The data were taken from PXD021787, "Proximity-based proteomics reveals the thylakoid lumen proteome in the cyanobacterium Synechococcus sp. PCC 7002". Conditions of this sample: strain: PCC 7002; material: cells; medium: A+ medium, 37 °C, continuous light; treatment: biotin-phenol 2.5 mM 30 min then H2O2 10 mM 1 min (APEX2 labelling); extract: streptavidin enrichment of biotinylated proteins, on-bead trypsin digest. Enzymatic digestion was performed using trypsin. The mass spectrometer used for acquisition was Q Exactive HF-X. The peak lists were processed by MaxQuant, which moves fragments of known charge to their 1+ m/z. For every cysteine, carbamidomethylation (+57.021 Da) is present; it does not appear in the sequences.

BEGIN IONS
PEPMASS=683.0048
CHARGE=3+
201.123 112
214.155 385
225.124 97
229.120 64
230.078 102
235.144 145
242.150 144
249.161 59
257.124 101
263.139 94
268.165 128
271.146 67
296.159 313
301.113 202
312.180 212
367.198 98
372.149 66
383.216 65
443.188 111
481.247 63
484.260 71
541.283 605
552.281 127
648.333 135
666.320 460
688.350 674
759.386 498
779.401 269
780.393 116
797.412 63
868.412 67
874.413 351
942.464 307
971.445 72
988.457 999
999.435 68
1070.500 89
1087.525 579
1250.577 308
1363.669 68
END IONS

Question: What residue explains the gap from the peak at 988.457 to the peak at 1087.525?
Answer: A difference of 99.068 is observed; it matches valine (V), residue mass 99.068.

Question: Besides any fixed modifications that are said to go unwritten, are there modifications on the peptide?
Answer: No, none to report.

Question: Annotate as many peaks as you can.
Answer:
- 214.155: a(2)
- 225.124: b(2)-17
- 230.078: int ND
- 235.144: int YV-28
- 242.150: b(2)
- 257.124: int AAN
- 263.139: int YV
- 271.146: y(5)^2+
- 296.159: b(3)-17
- 301.113: int NAD
- 312.180: y(2)
- 367.198: b(4)-17
- 372.149: int ANAD
- 383.216: y(3)
- 484.260: y(4)
- 541.283: y(5)
- 552.281: b(6)-17
- 666.320: b(7)-18
- 688.350: y(6)
- 759.386: y(7)
- 779.401: b(8)-18
- 780.393: b(8)-17
- 797.412: b(8)
- 874.413: y(8)
- 942.464: b(9)-18
- 988.457: y(9)
- 1070.500: y(10)-17
- 1087.525: y(10)
- 1250.577: y(11)
- 1363.669: y(12)

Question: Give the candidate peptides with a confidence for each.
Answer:
1. QLAANADIYVNDAFGTAHR: 0.99

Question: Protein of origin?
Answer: Phosphoglycerate kinase (pgk, B1XNQ1, Picosynechococcus sp.), residues 137 to 155.

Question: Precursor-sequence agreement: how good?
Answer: Referenced to the computed m/z of 683.0046, the error is +0.3 ppm.

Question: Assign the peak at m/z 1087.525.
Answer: The ion observed at m/z 1087.525 is y(10). It represents the last 10 residues (VNDAFGTAHR), charge 1+.

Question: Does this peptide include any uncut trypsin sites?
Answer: No.